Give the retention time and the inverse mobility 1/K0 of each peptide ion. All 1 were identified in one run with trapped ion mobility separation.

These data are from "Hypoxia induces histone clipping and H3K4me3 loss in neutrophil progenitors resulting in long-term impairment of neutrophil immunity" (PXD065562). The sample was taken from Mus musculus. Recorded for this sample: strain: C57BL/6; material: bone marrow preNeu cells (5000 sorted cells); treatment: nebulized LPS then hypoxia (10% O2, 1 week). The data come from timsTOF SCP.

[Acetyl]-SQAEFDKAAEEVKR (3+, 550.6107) RT 22.7 min; 1/K0 = 0.845